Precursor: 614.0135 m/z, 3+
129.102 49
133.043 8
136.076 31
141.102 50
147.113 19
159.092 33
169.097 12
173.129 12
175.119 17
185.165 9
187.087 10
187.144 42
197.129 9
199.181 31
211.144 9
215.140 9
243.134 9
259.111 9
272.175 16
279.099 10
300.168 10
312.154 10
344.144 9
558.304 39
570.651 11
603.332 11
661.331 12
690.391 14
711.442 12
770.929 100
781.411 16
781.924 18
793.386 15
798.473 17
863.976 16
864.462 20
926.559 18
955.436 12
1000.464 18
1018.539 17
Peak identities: y1+ +K (147.113); y7+ (711.442); y8+ +S (798.473); y9+ +K (926.559); y15++ (770.929); y16++ +W (863.976); b2+ +LW (300.168); y1-H2O+ (129.102); a2+ (272.175); Imm-W (159.092)
What it could be:
#1 LWGDVTEIKSPILSGPK (90%)
PTMs: none
Formula: C85H138N20O25
Error: +2.4 ppm
Explained intensity: 37%
Bond coverage: 6 of 16
Observed mass: 1839.019 Da

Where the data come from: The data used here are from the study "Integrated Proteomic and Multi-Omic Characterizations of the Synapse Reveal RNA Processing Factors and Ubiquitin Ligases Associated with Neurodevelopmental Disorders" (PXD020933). The study's record names Homo sapiens and Mus musculus. Sample conditions: material: fetal cortex; time: third trimester; extract: postsynaptic density fraction. Proteolysis: trypsin. Mass spectrometer: Q Exactive. Fragmentation method: HCD.